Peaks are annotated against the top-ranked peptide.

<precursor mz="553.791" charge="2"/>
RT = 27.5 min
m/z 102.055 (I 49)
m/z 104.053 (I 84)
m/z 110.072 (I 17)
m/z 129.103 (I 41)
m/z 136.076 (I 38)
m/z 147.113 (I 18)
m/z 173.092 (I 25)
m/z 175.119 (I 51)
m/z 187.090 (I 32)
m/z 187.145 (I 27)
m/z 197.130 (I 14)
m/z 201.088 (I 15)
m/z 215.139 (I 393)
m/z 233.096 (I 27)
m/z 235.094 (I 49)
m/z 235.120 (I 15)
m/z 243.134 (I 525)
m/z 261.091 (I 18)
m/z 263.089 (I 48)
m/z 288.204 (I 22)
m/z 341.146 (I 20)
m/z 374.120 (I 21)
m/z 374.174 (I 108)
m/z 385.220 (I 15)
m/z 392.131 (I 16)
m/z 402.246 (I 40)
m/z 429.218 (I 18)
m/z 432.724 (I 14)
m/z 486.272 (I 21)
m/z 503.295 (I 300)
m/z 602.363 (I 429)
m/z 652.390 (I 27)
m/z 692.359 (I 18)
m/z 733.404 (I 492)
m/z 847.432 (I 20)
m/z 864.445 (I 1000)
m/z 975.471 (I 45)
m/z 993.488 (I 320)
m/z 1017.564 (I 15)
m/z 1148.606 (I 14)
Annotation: 175.119 y1, 288.204 y2, 402.246 y3, 503.295 y4, 602.363 y5, 733.404 y6, 864.445 y7, 432.724 y7++, 993.488 y8, 243.134 b2, 374.174 b3, 385.220 y3-NH3, 486.272 y4-NH3, 975.471 y8-H2O, 215.139 a2, 233.096 int. EM-CO, 235.094 int. MM-CO, 261.091 int. EM, 263.089 int. MM, 374.120 int. EMM-H2O, 392.131 int. EMM, 102.055 immonium E, 104.053 immonium M
Putative IDs:
#1 IEMMVTNLR: 0.99
PTMs: none
Theoretical neutral mass: 1105.5624 Da
Bond coverage: 8 of 8
Protein match: Flagella accessory protein C (flaC, Q6LWP0)
Species: Methanococcus maripaludis

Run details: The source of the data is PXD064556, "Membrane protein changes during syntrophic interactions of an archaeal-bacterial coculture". The study covers Nitratidesulfovibrio vulgaris str. Hildenborough and Methanococcus maripaludis S2. Recorded for this sample: treatment: monoculture; material: whole cells; medium: CCMA medium, anaerobic, 37 °C; time: stationary phase. The peptides result from digestion with trypsin. How were the spectra acquired? On Orbitrap Exploris 480, using HCD.